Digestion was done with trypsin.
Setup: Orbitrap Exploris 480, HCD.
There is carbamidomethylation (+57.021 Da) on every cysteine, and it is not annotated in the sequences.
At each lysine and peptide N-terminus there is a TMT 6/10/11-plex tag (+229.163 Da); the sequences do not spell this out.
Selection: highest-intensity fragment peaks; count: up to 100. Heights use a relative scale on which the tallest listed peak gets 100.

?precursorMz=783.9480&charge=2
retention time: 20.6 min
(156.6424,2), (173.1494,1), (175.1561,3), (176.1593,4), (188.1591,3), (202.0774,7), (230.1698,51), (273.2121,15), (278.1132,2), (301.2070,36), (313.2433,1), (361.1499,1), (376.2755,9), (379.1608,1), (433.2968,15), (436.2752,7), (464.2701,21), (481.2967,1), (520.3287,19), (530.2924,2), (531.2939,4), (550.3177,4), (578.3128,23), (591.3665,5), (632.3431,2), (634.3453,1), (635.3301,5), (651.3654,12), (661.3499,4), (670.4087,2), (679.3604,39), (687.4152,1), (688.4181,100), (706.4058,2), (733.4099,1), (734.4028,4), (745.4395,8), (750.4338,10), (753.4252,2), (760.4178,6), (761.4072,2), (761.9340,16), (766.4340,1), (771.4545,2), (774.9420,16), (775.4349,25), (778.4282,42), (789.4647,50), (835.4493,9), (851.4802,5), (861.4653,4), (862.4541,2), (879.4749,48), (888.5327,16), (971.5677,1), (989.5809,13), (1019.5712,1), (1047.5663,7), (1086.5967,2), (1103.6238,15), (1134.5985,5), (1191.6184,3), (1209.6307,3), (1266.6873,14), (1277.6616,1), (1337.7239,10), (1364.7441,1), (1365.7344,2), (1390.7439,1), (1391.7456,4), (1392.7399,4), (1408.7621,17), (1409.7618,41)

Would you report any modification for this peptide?
Nope.

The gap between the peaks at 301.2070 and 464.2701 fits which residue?
The gap is 163.0631, which matches tyrosine (Y), residue mass 163.0633.

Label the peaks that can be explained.
230.17 [whole tag]; 273.21 [a1]; 278.11 [internal-YN]; 301.21 [b1]; 361.15 [internal-YNT-H2O]; 376.28 [y1]; 379.16 [internal-YNT]; 433.30 [y2]; 436.28 [a2]; 464.27 [b2]; 520.33 [y3]; 550.32 [a3]; 578.31 [b3]; 591.37 [y4]; 651.37 [a4]; 661.35 [b4-H2O]; 670.41 [y5-H2O]; 679.36 [b4]; 688.42 [y5]; 750.43 [a5]; 760.42 [b5-H2O]; 761.41 [b5-NH3]; 771.45 [y6-H2O]; 774.94 [p-H2O 2+]; 775.43 [p-NH3 2+]; 778.43 [b5]; 789.46 [y6]; 851.48 [a6]; 861.47 [b6-H2O]; 862.45 [b6-NH3]; 879.47 [b6]; 888.53 [y7]; 971.57 [y8-H2O]; 989.58 [y8]; 1019.57 [a8]; 1047.57 [b8]; 1086.60 [y9-NH3]; 1103.62 [y9]; 1134.60 [b9]; 1191.62 [b10]; 1266.69 [y10]

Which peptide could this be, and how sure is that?
AYNTVTPASGK (99%)